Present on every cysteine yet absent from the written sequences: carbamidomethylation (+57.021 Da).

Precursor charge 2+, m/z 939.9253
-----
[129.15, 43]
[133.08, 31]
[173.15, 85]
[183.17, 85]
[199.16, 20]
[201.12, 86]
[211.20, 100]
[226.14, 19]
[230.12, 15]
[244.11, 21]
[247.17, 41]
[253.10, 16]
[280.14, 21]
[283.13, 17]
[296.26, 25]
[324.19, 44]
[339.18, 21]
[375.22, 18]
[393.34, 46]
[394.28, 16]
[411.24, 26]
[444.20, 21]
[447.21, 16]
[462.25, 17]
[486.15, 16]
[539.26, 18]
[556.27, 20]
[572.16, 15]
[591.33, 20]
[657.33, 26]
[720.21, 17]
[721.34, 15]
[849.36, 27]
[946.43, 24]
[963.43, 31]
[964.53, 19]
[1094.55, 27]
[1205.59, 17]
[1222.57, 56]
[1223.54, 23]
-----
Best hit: MDKSEEENMQPLLSLD
Conf.: almost certain, 99%
Alternatives: none in contention
PTMs: none
Elemental formula: C77H127N19O31S2
Monoisotopic mass: 1877.8387 Da
Precursor error: -1.4 ppm
Intensity explained: 34%
Bond coverage: 9 of 15
From protein: Clavesin-2 (Clvs2, A6JUQ6)
Measured neutral mass: 1877.836 Da
Order not fixed by the main ion series: M1-K3, P11-L12, L13-D16
Ions assigned: 447.21: y4 | 657.33: y6 | 375.22: b3 | 462.25: b4 | 591.33: b5 | 720.21: b6 | 849.36: b7 | 963.43: b8 | 1094.55: b9 | 1222.57: b10 | 444.20: b4-H2O | 946.43: b8-NH3 | 1205.59: b10-NH3 | 230.12: y2-NH3 or b2-NH3 | 247.17: y2 or b2 | 964.53: b8+i | 1223.54: b10+i

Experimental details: In terms of species, the sample is from Rattus norvegicus. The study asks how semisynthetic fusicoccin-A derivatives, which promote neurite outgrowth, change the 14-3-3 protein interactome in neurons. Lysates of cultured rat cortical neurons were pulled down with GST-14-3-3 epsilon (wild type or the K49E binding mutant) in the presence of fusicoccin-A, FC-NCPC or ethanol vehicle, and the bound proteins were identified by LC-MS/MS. The protease used was trypsin. The spectra were recorded on Orbitrap Fusion. MS2 resolution: low (0.5 m/z tolerance).